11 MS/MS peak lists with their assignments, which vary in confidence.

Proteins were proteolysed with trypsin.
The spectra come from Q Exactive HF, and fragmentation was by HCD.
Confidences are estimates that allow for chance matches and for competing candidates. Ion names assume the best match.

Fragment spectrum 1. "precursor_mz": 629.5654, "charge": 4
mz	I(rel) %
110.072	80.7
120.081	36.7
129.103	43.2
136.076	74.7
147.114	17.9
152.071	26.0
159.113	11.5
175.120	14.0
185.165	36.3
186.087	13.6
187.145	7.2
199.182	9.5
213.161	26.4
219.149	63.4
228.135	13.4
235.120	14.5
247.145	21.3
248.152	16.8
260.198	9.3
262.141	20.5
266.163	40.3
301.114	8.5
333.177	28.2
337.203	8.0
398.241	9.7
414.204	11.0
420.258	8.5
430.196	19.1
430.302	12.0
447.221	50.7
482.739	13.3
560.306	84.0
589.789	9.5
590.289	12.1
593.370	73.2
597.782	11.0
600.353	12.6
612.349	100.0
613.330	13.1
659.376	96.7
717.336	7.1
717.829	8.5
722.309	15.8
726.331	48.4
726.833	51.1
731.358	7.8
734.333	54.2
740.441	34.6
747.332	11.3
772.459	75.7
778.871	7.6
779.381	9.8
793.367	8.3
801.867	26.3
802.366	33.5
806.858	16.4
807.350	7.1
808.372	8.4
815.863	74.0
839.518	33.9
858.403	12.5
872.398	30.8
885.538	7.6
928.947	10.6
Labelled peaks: y1 +K = 147.114 | y2 +D = 262.141 | y3 +A = 333.177 | y4 +N = 447.221 | y5 +L = 560.306 | y6 +V = 659.376 | y7 +I = 772.459 | y8 +I = 885.538 | b2 +HK = 266.163 | b3 +A = 337.203 | b7²⁺ = 414.204 | b10²⁺ +H[+15.9949]VD = 597.782 | b13²⁺ +TGD = 734.333 | b14²⁺ +Y = 815.863 | b15²⁺ +I = 872.398 | b16²⁺ +I = 928.947 | y1-H2O = 129.103 | y4-NH3 = 430.196 | b2-H2O = 248.152 | b14-H2O²⁺ = 806.858 | b14-NH3²⁺ = 807.350 | int(IV-CO) = 185.165 | int(NA) = 186.087 | int(IV) = 213.161 | int(LN) = 228.135 | int(NAD) = 301.114 | int(VLNA) = 398.241 | imm(H) = 110.072 | imm(Y) = 136.076
Matches:
- HKAEYTPH[+15.9949]VDTGDYIIVLNADK, probability 25%
- HKAEYTP[+15.9949]HVDTGDYIIVLNADK, probability 20%
- another sequence or form, probability 55%
Observed mass: 2514.232 Da

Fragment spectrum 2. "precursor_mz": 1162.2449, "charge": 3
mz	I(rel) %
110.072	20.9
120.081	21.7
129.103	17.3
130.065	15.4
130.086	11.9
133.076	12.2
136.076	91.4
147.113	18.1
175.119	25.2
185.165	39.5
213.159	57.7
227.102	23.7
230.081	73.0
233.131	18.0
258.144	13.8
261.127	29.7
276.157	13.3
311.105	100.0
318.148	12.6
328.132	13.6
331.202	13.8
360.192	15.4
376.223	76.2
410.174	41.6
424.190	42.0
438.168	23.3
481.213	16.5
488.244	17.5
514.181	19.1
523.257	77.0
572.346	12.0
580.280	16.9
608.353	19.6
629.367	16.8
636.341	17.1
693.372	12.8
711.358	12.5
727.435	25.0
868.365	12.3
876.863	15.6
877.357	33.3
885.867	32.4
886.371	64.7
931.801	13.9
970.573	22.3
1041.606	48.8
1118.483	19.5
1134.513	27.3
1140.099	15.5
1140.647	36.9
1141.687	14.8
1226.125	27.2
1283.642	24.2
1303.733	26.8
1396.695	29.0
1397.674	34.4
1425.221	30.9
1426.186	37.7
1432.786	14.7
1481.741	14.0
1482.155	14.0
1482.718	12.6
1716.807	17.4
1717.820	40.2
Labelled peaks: y1 +K = 147.113 | y2 +E = 276.157 | y6 = 727.435 | y8 +SR = 970.573 | y9 +A = 1041.606 | y11 +YV = 1303.733 | y12 +E = 1432.786 | y20²⁺ = 1140.099 | y22²⁺ +GD = 1226.125 | b2 +IV = 213.159 | b3 +Y = 376.223 | b4 +M[+15.9949] = 523.257 | b5 +L = 636.341 | b6 +G = 693.372 | y1-H2O = 129.103 | y1-NH3 = 130.086 | y2-H2O = 258.144 | b5-CH4SO = 572.346 | b6-CH4SO = 629.367 | b27-H2O²⁺ = 1482.718 | a2 = 185.165 | int(M[+15.9949]LG) = 318.148 | int(VYM[+15.9949]) = 410.174 | int(YM[+15.9949]L) = 424.190 | int(YM[+15.9949]LG) = 481.213 | imm(F) = 120.081 | imm(Y) = 136.076
Matches:
- IVYM[+15.9949]LGPENGDASALDFELEYVASRPQLLEK as its M+1 isotope, probability 90%
Theoretical neutral mass: 3482.7279 Da
Matched intensity: 45%
Bond coverage: 14 of 30
Observed mass: 3483.713 Da (M+1 peak)
Order taken from the database: I1-V2, P7-N9, G10-D11, A12-L19, Y21-V22, S24-R25, P26-L29

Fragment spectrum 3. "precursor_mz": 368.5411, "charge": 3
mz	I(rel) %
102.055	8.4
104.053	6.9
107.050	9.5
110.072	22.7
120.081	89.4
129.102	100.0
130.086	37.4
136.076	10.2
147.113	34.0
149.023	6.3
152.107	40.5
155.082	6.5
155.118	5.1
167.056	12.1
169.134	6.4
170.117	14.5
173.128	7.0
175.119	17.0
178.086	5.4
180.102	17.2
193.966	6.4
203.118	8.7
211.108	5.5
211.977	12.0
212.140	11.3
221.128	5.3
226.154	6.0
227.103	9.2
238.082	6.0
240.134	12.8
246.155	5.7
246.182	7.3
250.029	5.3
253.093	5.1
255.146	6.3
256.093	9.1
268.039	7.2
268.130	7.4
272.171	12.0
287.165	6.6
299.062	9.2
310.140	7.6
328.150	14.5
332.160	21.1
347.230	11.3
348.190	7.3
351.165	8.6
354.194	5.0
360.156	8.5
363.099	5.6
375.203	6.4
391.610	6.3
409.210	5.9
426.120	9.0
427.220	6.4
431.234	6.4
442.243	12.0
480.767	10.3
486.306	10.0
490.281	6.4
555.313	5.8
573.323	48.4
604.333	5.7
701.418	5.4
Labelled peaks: y1 +K = 147.113 | y2 +V = 246.182 | y3 +T = 347.230 | y5 +PE = 573.323 | y5²⁺ = 287.165 | y6 +K = 701.418 | b3 +TFT[-18.0106] = 332.160 | y1-H2O = 129.102 | y1-NH3 = 130.086 | y5-H2O = 555.313 | a2 = 221.128 | int(PET-H2O) = 310.140 | int(PET) = 328.150 | int(PETV) = 427.220 | imm(E) = 102.055 | imm(F) = 120.081
Matches:
- TFT[-18.0106]AKPETVK, probability 45%
- T[-18.0106]FTAKPETVK, probability 40%
- another sequence or form, probability 15%
Observed mass: 1102.601 Da

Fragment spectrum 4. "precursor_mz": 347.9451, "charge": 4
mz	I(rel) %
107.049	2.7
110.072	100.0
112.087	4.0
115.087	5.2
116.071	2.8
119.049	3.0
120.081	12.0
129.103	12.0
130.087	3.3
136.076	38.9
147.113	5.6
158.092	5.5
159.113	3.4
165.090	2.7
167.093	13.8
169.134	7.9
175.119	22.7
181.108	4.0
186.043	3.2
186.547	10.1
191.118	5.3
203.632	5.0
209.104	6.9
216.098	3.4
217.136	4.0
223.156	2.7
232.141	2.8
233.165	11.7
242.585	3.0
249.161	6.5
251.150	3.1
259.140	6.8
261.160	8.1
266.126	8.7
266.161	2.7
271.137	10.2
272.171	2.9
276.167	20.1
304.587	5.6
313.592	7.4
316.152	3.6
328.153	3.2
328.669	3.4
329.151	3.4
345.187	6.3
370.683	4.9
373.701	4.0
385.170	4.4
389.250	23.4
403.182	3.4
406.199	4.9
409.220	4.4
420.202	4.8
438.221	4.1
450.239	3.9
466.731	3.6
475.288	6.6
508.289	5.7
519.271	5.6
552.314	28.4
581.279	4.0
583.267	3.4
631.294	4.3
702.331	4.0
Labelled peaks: y1 +R = 175.119 | y4 +NMV = 519.271 | y5²⁺ +H = 328.669 | b2 +HK = 266.161 | y1-NH3 = 158.092 | imm(H) = 110.072 | imm(R-NH3) = 112.087
Matches:
- HKPASVLHNMVR, probability 30%
- another sequence or form, probability 70%
Observed mass: 1387.751 Da

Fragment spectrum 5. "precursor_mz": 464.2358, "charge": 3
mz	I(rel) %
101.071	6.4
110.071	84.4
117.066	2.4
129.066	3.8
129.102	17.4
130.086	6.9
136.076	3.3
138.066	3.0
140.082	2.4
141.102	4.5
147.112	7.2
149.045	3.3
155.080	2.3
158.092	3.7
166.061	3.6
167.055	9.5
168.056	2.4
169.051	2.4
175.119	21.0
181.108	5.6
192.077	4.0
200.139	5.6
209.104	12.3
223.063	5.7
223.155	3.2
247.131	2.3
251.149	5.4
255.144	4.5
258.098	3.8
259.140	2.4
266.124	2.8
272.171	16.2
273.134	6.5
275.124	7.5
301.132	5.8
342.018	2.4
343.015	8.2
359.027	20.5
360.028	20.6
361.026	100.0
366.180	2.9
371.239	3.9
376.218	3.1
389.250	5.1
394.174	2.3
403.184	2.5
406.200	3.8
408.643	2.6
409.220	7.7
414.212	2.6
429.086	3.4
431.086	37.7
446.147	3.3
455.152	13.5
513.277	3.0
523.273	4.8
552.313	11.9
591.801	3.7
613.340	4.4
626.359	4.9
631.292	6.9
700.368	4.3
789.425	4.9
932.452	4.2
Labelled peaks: y1 +R = 175.119 | y3 +IT = 389.250 | y4 +Y = 552.313 | y6²⁺ +AH[+57.0215] = 409.220 | y7 +D = 932.452 | y8²⁺ +L = 523.273 | y9²⁺ +H = 591.801 | b2 +AH = 209.104 | y1-NH3 = 158.092 | y2-NH3 = 259.140 | y3-H2O = 371.239 | a2 = 181.108 | imm(H) = 110.071 | imm(Y) = 136.076
Matches:
- AHHLDAH[+57.0215]YITR, probability 60%
- AHHLD[+57.0215]AHYITR, probability 10%
- AHH[+57.0215]LDAHYITR, probability 5%
- another sequence or form, probability 25%
Observed mass: 1389.686 Da

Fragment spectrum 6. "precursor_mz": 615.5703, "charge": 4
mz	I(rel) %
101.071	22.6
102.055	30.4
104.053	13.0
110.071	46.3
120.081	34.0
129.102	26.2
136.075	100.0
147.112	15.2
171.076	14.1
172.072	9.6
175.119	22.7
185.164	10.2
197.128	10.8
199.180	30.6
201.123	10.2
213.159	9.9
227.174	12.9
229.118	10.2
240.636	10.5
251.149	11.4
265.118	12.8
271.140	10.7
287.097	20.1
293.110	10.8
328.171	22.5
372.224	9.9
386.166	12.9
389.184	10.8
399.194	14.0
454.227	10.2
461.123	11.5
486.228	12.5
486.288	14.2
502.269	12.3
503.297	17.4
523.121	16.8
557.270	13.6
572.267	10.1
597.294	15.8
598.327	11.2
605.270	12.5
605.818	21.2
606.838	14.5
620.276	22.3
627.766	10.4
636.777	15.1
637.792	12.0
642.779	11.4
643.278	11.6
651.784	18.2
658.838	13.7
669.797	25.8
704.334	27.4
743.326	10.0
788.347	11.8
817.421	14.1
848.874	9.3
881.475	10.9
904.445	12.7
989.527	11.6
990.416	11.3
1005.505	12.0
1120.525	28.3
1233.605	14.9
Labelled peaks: y1 +K = 147.112 | y3 +HD = 399.194 | y4 +S = 486.228 | y5 +A = 557.270 | y6 +F = 704.334 | y7 +I = 817.421 | y8 +S = 904.445 | y9 +T = 1005.505 | y10 +D = 1120.525 | y11 +I = 1233.605 | b4 = 372.224 | y1-H2O = 129.102 | b6-NH3 = 597.294 | int(GVN) = 271.140 | int(DGN) = 287.097 | int(DGNV) = 386.166 | imm(Q) = 101.071 | imm(H) = 110.071 | imm(F) = 120.081
Matches:
- KSGVNQIDGNVLIDTSIFASHDK as its M+1 isotope, probability 95%
Theoretical neutral mass: 2457.2500 Da
Matched intensity: 34%
Bond coverage: 11 of 22
Observed mass: 2458.252 Da (M+1 peak)
Order taken from the database: K1-V4, N5-L12, H21-D22

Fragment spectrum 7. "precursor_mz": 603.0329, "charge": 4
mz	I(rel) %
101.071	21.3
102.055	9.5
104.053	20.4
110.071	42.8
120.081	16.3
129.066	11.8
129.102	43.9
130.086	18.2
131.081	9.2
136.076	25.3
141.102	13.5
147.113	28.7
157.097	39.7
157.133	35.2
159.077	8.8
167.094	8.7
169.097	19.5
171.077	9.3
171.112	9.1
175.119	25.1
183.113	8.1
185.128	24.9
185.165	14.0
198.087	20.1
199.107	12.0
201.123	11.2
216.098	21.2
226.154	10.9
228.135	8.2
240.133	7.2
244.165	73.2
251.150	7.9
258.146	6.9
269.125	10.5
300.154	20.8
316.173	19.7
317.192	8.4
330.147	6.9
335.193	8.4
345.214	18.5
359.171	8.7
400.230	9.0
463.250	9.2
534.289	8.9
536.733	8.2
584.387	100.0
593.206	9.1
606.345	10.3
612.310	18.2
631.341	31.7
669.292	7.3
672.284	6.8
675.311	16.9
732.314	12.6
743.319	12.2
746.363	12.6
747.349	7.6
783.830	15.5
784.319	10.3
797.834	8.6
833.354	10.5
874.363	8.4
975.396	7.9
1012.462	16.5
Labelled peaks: y1 +K = 147.113 | y4 +STQ = 463.250 | y5 +A = 534.289 | y6 +P = 631.341 | y6²⁺ = 316.173 | y18²⁺ = 1012.462 | y18³⁺ = 675.311 | b2 +VG = 157.097 | b3 +A = 228.135 | b14²⁺ = 732.314 | b15²⁺ +M = 797.834 | b16²⁺ +A = 833.354 | y1-NH3 = 130.086 | y2-NH3 = 258.146 | a2 = 129.102 | int(GAS-H2O) = 198.087 | int(GAS) = 216.098 | int(APA) = 240.133 | imm(Q) = 101.071 | imm(M) = 104.053 | imm(H) = 110.071 | imm(Y) = 136.076
Matches:
- VGASAPAIDYHSQQMALPASTQK plus a calcium ion in place of two protons (+37.947 Da), site not determined, probability 40%
- another sequence or form, probability 60%
Observed mass: 2408.102 Da

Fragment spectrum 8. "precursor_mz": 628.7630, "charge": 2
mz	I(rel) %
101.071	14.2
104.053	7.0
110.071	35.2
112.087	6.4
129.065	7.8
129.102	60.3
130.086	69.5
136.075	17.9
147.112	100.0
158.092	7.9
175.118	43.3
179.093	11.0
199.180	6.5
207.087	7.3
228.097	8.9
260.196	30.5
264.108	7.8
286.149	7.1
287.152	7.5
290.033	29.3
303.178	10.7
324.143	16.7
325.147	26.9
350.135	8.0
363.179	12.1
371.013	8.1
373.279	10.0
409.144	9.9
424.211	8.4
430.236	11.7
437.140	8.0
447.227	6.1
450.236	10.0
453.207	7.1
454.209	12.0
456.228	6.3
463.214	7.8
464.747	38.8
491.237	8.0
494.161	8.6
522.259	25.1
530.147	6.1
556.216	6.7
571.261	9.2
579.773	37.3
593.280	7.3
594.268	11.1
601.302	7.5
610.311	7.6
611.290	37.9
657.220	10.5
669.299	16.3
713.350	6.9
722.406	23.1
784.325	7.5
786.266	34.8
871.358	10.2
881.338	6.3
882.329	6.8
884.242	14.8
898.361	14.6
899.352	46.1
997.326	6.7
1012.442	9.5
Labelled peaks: y1 +K = 147.112 | y2 +I = 260.196 | y3 +L = 373.279 | y6 +GYE = 722.406 | y7²⁺ +H = 430.236 | b7 = 884.242 | b8 +L = 997.326 | y1-H2O = 129.102 | y1-NH3 = 130.086 | y8-H3PO4²⁺ = 464.747 | y9-H3PO4²⁺ = 522.259 | b4-H3PO4 = 437.140 | b5-H3PO4 = 494.161 | b6-H3PO4 = 657.220 | b7-H3PO4 = 786.266 | b8-H3PO4 = 899.352 | b9-H3PO4 = 1012.442 | parent-H3PO4²⁺ = 579.773 | int(GYE) = 350.135 | int(GYEL) = 463.214 | imm(H) = 110.071 | imm(Y) = 136.075
Matches:
- DDS[+79.9663]HGYELIK, probability 99%
Theoretical neutral mass: 1255.5122 Da
Matched intensity: 56%
Bond coverage: 5 of 9
Observed mass: 1255.511 Da
Order taken from the database: D1-S3, G5-E7

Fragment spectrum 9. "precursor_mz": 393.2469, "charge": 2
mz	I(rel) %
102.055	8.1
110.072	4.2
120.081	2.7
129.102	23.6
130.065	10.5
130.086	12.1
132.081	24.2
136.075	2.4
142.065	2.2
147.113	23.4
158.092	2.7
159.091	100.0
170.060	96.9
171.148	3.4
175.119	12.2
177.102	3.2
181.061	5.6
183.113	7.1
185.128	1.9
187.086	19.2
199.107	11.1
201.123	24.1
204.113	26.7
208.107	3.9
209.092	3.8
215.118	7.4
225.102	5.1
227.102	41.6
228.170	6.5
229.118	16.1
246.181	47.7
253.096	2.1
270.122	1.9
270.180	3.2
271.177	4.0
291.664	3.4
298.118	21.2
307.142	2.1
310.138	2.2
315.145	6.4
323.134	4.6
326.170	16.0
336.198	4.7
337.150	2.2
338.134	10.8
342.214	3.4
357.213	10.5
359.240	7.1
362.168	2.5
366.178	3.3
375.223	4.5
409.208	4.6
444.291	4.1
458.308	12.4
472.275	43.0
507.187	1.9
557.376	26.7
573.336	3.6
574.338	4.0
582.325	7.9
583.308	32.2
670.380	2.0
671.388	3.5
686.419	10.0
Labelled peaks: y1 +R = 175.119 | y3 +AI = 359.240 | y4 +V = 458.308 | y5 +V = 557.376 | y6 +E = 686.419 | b2 +VE = 229.118 | y1-NH3 = 158.092 | y2-NH3 = 271.177 | y3-NH3 = 342.214 | a2 = 201.123 | imm(E) = 102.055
Matches:
- VEVVAIR, probability 90%
Theoretical neutral mass: 784.4807 Da
Matched intensity: 15%
Bond coverage: 5 of 6
Observed mass: 784.479 Da
Order taken from the database: A5-I6

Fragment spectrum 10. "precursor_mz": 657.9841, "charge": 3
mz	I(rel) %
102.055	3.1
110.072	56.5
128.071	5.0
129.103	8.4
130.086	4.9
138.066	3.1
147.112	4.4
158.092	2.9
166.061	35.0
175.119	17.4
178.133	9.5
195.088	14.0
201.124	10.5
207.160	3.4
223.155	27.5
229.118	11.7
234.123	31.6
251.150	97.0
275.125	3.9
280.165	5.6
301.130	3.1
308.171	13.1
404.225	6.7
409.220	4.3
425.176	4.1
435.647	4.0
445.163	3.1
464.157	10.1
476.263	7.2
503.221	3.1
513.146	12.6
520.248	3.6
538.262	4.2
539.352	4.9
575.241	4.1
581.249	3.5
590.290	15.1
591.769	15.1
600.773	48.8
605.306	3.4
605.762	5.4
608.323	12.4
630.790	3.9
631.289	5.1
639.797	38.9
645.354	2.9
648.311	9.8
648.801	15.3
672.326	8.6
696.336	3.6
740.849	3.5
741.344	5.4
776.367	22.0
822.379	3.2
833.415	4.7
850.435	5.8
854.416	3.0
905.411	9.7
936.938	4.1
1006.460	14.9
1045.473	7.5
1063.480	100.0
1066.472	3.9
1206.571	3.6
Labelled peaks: y1 +R = 175.119 | y5 = 645.354 | y10 = 1206.571 | y11²⁺ +H = 672.326 | y12²⁺ +H = 740.849 | y13²⁺ +Y = 822.379 | b2 +VE = 229.118 | y1-NH3 = 158.092 | a2 = 201.124 | imm(E) = 102.055 | imm(H) = 110.072 | y12²⁺ 13C = 741.344
Matches:
- VEVYHHC[+57.0215]EGSKEELVR as its M+1 isotope, probability 85%
- another sequence or form, probability 15%
Theoretical neutral mass: 1969.9316 Da
Matched intensity: 16%
Bond coverage: 7 of 15
Observed mass: 1970.930 Da (M+1 peak)
Order taken from the database: V1-E2, C7-K11, E12-V15

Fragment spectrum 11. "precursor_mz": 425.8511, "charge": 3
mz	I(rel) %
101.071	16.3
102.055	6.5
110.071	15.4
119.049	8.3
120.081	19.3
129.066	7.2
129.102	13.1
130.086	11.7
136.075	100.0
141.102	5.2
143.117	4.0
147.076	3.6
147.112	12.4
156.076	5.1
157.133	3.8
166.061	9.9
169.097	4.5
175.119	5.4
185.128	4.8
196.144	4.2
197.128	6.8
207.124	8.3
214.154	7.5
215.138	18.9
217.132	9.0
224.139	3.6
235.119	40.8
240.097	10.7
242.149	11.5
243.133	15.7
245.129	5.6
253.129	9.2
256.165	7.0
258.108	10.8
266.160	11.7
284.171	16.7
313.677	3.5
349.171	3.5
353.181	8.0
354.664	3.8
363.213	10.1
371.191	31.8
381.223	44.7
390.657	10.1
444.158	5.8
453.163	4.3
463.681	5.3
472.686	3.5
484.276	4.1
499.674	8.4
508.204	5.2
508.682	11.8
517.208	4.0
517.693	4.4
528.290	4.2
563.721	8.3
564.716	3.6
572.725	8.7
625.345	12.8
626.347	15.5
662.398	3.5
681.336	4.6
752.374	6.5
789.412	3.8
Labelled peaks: -
Matches: unassigned
Observed mass: 1274.531 Da